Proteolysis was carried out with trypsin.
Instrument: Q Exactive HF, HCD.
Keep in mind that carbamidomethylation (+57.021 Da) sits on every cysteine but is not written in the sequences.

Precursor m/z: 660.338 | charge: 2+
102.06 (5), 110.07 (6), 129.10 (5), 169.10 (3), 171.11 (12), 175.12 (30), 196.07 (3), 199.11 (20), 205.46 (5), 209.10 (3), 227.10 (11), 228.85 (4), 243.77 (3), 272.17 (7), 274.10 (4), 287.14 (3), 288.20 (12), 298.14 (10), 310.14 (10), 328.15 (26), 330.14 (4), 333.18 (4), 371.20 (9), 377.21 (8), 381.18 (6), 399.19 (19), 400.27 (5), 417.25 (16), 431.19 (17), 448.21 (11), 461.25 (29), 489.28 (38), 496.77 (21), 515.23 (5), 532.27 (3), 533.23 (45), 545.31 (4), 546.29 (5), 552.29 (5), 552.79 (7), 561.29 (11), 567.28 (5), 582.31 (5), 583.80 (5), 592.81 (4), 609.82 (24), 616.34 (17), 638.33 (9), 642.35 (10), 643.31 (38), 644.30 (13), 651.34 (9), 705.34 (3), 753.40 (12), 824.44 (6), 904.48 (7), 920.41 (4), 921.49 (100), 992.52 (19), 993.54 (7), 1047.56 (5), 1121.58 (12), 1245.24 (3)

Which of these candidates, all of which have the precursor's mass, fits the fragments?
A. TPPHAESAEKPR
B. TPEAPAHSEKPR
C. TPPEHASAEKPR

Chosen: B (TPEAPAHSEKPR). Per candidate, the matched b and y ions number 8 for A, 19 for B and 8 for C.

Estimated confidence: almost certain
Ion assignments: y1 (175.12), y2 (272.17), y3 (400.27), y5 (616.34), y6 (753.40), y6++ (377.21), y7 (824.44), y8 (921.49), y8++ (461.25), y9 (992.52), y9++ (496.77), y10 (1121.58), y10++ (561.29), y11++ (609.82), b2 (199.11), b3 (328.15), b4 (399.19), b6 (567.28), b9 (920.41), y10-H2O++ (552.29), b3-H2O (310.14), b4-H2O (381.18), a2 (171.11), parent-H2O++ (651.34), AP internal (169.10), AH internal (209.10), PE internal (227.10), PEA internal (298.14), immonium E (102.06), immonium H (110.07), y10-H2O++ isotope (552.79)